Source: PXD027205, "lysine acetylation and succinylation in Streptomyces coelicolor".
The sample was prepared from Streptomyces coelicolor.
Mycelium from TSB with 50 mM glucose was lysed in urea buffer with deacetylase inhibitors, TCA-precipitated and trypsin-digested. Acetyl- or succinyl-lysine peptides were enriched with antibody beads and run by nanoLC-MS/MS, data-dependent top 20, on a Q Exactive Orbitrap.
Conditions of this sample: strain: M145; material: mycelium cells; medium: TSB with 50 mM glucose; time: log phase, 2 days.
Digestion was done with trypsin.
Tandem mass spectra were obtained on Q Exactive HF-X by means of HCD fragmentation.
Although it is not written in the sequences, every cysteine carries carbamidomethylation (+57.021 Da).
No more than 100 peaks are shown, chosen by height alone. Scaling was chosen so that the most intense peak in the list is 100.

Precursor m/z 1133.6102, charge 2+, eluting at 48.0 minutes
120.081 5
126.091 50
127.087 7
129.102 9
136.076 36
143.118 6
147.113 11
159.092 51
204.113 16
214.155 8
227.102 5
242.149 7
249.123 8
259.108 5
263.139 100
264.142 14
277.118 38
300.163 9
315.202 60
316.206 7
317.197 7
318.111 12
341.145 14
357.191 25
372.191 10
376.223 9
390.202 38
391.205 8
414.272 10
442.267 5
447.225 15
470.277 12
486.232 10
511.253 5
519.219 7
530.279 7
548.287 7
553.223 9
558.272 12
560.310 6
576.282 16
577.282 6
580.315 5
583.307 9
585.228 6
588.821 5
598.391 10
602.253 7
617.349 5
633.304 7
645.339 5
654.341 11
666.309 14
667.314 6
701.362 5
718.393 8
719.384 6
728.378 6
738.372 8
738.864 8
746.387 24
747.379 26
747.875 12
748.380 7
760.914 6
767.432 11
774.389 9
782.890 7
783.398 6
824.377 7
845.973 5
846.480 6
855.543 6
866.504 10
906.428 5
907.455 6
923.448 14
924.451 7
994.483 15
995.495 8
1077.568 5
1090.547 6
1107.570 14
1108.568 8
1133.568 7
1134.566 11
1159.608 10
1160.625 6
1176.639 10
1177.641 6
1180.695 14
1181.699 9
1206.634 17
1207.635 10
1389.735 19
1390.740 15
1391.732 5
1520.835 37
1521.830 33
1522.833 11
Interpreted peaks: 147.113 -> y1; 315.202 -> y3; 414.272 -> y4; 598.391 -> y6; 1180.695 -> y12; 1520.835 -> y15; 760.914 -> y15^2; 845.973 -> y16^2; 277.118 -> b2; 390.202 -> b3; 576.282 -> b4; 746.387 -> b5; 129.102 -> y1-H2O; 259.108 -> b2-H2O; 372.191 -> b3-H2O; 558.272 -> b4-H2O; 728.378 -> b5-H2O; 249.123 -> a2; 548.287 -> a4; 718.393 -> a5; 242.149 -> internal-AVA; 341.145 -> internal-PEN; 470.277 -> internal-LWK[Acetyl]; 511.253 -> internal-K[Acetyl]PEN; 553.223 -> internal-PENPD; 583.307 -> internal-PDISAV; 666.309 -> internal-PENPDI; 120.081 -> imm(F); 126.091 -> imm(K(ac)-NH3); 143.118 -> imm(K(ac)); 159.092 -> imm(W); 316.206 -> y3 isotope; 391.205 -> b3 isotope; 577.282 -> b4 isotope; 667.314 -> internal-PENPDI isotope; 846.480 -> y16^2 isotope; 1181.699 -> y12 isotope; 1521.830 -> y15 isotope; 1522.833 -> y15 2nd isotope
Best hit: EFLWK[Acetyl]PENPDISAVALVPAK
Match confidence: 99%
Mods: acetylation on K5
Intensity explained: 47%
Bonds covered: 9 of 19
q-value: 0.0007
Precursor neutral mass: 2265.206 Da
Order not fixed by the main ion series: E1-F2, P6-N8, P9-V14, A15-L16, P18-A19